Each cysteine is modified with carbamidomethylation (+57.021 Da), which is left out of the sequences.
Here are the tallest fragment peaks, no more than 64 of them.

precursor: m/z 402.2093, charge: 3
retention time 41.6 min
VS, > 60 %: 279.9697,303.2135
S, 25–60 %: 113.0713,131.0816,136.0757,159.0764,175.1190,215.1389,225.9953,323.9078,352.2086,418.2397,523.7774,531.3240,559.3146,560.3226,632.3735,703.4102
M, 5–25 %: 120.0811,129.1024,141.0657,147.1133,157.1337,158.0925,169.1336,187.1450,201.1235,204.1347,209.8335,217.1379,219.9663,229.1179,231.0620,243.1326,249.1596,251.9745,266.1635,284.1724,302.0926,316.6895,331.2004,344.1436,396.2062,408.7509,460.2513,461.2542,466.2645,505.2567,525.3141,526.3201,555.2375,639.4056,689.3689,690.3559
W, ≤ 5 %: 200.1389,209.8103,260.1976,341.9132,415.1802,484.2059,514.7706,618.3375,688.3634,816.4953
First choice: GTDDLATIDKR
Estimated probability: 99%
Modifications: none
Molecular formula: C49H85N15O20
Precursor error: -2.9 ppm
Share of listed intensity explained: 52%
Cleavages seen: 9 of 10
Measured neutral mass: 1203.606 Da
Residues whose order the peaks leave open: G1-T2
Annotated peaks: [(131.08, "a2"), (141.07, "b2-18"), (158.09, "y1-17"), (159.08, "b2"), (175.12, "y1"), (187.15, "internal TI-28"), (201.12, "internal DL-28"), (215.14, "internal TI"), (229.12, "internal DL"), (231.06, "internal DD"), (266.16, "y4(2+)"), (303.21, "y2"), (316.69, "y5(2+)"), (344.14, "internal DDL"), (352.21, "y6(2+)"), (396.21, "p-18(3+)"), (408.75, "y7(2+)"), (415.18, "internal DDLA"), (418.24, "y3"), (466.26, "y8(2+)"), (484.21, "b5-18"), (514.77, "y9-18(2+)"), (523.78, "y9(2+)"), (531.32, "y4"), (555.24, "b6-18"), (632.37, "y5"), (703.41, "y6"), (816.50, "y7")]

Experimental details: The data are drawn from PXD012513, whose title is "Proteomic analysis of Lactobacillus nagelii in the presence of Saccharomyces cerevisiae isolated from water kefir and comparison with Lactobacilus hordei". Cultures TCA-precipitated, acetone washed, urea lysis with glass-bead disruption, DTT reduction, chloroacetamide alkylation, trypsin digestion, C18 desalting; nanoLC C18 120 min gradient on Q Exactive HF, data-dependent HCD, label-free. Proteins were cut into peptides with trypsin. Setup: Q Exactive HF, HCD.